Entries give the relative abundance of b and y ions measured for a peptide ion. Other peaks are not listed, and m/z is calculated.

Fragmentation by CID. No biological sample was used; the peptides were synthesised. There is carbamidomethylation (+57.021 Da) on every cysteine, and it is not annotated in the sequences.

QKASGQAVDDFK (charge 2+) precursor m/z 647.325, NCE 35
257.161;0.018 (b2),
294.181;1.000 (y2),
300.659;0.002 (b6^2),
328.198;0.040 (b3),
336.177;0.001 (b7^2),
409.208;0.268 (y3),
415.230;0.015 (b4),
440.214;0.001 (y8^2),
443.225;0.008 (b9^2),
472.251;0.009 (b5),
483.730;0.005 (y9^2),
500.738;0.007 (b10^2),
519.249;0.089 (y10^2),
524.235;0.170 (y4),
574.273;0.090 (b11^2),
583.296;0.147 (y11^2),
600.310;0.014 (b6),
623.304;0.094 (y5),
671.347;0.014 (b7),
694.341;0.160 (y6),
770.416;0.032 (b8),
822.399;0.035 (y7),
879.421;0.136 (y8),
885.442;0.110 (b9),
966.453;0.289 (y9),
1000.469;0.364 (b10),
1037.490;0.453 (y10),
1147.538;0.039 (b11),
1165.585;0.012 (y11)

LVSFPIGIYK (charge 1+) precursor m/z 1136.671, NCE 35
423.260;0.023 (y3),
447.260;0.010 (b4),
480.282;0.282 (y4),
544.313;0.080 (b5),
593.366;0.057 (y5),
657.397;0.034 (b6),
690.419;1.000 (y6),
714.419;0.045 (b7),
827.503;0.141 (b8),
837.487;0.251 (y7),
924.519;0.439 (y8),
990.566;0.028 (b9),
1023.587;0.026 (y9)

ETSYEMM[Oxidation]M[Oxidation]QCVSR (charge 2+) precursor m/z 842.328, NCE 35
262.151;0.332 (y2),
318.130;0.024 (b3),
361.219;0.276 (y3),
398.676;0.045 (y6^2),
472.193;0.107 (y7^2),
481.193;0.126 (b4),
521.250;0.426 (y4),
537.714;0.088 (y8^2),
602.235;0.063 (y9^2),
610.235;0.120 (b5),
649.309;0.236 (y5),
683.767;0.423 (y10^2),
727.283;0.789 (y11^2),
741.276;0.126 (b6),
777.806;0.204 (y12^2),
796.344;0.522 (y6),
888.311;0.067 (b7),
943.379;1.000 (y7),
1035.347;0.033 (b8),
1074.420;0.380 (y8),
1163.405;0.127 (b9),
1203.463;0.357 (y9),
1323.436;0.108 (b10),
1366.526;0.036 (y10),
1422.504;0.249 (b11),
1453.558;0.012 (y11),
1509.536;0.145 (b12)